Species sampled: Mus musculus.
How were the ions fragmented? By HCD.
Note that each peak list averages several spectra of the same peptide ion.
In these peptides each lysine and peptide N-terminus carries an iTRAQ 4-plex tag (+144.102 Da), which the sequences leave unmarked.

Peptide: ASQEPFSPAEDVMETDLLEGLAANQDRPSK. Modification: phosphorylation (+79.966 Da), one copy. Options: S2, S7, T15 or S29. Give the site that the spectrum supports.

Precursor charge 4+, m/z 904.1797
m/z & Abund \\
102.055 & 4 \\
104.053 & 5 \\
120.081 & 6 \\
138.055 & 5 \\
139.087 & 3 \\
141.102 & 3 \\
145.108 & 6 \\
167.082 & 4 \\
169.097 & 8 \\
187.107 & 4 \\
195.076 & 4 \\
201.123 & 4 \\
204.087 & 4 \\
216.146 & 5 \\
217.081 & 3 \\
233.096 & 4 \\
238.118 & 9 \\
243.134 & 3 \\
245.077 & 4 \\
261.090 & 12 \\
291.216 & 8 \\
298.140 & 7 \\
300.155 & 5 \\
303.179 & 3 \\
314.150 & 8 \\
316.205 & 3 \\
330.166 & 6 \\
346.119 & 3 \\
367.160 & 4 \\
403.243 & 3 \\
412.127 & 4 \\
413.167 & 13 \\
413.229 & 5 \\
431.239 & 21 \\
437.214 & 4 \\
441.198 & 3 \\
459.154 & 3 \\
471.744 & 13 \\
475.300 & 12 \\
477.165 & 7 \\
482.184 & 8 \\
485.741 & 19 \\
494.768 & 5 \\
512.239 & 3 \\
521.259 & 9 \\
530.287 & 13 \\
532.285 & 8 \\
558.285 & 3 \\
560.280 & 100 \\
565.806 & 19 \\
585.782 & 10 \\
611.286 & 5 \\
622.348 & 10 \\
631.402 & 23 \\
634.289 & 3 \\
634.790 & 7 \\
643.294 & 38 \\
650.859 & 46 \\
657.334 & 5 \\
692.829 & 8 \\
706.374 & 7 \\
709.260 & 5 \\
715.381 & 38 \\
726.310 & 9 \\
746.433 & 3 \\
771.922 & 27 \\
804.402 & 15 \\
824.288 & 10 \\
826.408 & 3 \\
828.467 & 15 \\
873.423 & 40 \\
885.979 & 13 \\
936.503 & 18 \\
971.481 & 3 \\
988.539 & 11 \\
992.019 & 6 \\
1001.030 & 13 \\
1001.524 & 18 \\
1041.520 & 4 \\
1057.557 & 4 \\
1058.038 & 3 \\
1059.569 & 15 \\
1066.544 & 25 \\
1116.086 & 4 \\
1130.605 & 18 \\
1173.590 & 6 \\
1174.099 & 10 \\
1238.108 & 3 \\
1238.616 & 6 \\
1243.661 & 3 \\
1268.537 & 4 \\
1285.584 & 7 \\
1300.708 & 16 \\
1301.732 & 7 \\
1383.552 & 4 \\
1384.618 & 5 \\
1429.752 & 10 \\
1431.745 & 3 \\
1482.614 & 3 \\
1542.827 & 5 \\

The modification lies on S7, hence ASQEPFS[+79.9663]PAEDVMETDLLEGLAANQDRPSK. The ions b3 at 431.239, b4 at 560.280 and b6 at 804.402 fit S7 and not S2. S7, not T15, is consistent with y16(2+) at 936.503, y17(2+) at 1001.030 and y18(2+) at 1066.544. The signal assigned to y11(2+) at 650.859, y12(2+) at 715.381 and y13(2+) at 771.922 is compatible with S7 and not with S29.

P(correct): 0.99
Assigned peaks: 560.28 [b4]; 650.86 [y11(2+)]; 873.42 [b7-H3PO4]; 715.38 [y12(2+)]; 771.92 [y13(2+)]; 1066.54 [y18(2+)]; 631.40 [y4]; 431.24 [b3]; 565.81 [y9(2+)]; 1130.61 [y9]; 1001.52 [y17(2+) iso1]; 936.50 [y16(2+)]; 1300.71 [y11]; 828.47 [y14(2+)]; 1059.57 [y8]; 804.40 [b6]; 530.29 [y8(2+)]; 885.98 [y15(2+)]; 1001.03 [y17(2+)]; 413.17 [internal-PAED]; 475.30 [y3]; 261.09 [internal-ME]; 988.54 [y7]; 622.35 [y10(2+)]; 1429.75 [y12]; 1174.10 [y20(2+) iso1]; 532.29 [a4]; 314.15 [internal-ANQ]; 169.10 [internal-PA]; 291.22 [y1]; 1301.73 [y11 iso1]; 1285.58 [b11-H3PO4]; 706.37 [y12-H2O(2+)]; 477.17 [internal-METD]; 298.14 [internal-PAE]; 330.17 [internal-TDL]; 145.11 [intact tag]; 992.02 [y17-H2O(2+)]; 1173.59 [y20(2+)]; 120.08 [imm F]; 1238.62 [y21(2+) iso1]; 300.16 [internal-LEG]; 657.33 [b5]; 1542.83 [y13]; 494.77 [y7(2+)]; 216.15 [b1]; 104.05 [imm M]; 709.26 [internal-PFS[+79.9663]PAE]; 413.23 [b3-H2O]; 1041.52 [b9-H3PO4]; 1116.09 [y19(2+)]; 1383.55 [b11]; 245.08 [internal-ED]; 1268.54 [b10]; 233.10 [internal-ME-CO]; 412.13 [internal-PFS[+79.9663]]; 102.06 [imm E]; 512.24 [internal-PAEDV]; 141.10 [internal-PA-CO]; 217.08 [internal-TD]; 403.24 [a3]; 316.21 [y4(2+)]; 1238.11 [y21(2+)]; 303.18 [b2]; 746.43 [y5]; 1058.04 [y18-NH3(2+)]; 243.13 [internal-LE]